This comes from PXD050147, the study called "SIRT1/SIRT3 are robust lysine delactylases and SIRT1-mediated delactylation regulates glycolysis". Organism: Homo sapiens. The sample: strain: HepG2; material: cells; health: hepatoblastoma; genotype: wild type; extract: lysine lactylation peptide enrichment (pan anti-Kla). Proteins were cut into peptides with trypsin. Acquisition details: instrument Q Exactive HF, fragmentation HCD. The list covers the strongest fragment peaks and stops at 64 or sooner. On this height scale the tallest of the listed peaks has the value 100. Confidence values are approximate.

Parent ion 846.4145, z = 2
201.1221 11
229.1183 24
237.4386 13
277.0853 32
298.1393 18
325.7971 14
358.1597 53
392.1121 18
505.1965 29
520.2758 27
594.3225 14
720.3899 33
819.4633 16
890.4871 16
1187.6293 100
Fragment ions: 520.2758 -> y5+; 720.3899 -> y6+ +K(+72.02); 819.4633 -> y7+ +V; 890.4871 -> y8+ +A; 1187.6293 -> y11+ +PEA; 594.3225 -> y11++; 229.1183 -> b2+ +ID; 358.1597 -> b3+ +E; 505.1965 -> b4+ +M(+15.99); 201.1221 -> a2+; 277.0853 -> internal EM(+15.99); 298.1393 -> internal PEA; 392.1121 -> internal DEM(+15.99)
Sequence: IDEM(+15.99)PEAAVK(+72.02)STANK (prob. 90%)
Modifications: oxidation on M4 and lactylation on K10; Error: +3.6 ppm; Species: Homo sapiens; Residues the ladder does not order: I1-D2, P5-A7, S11-K15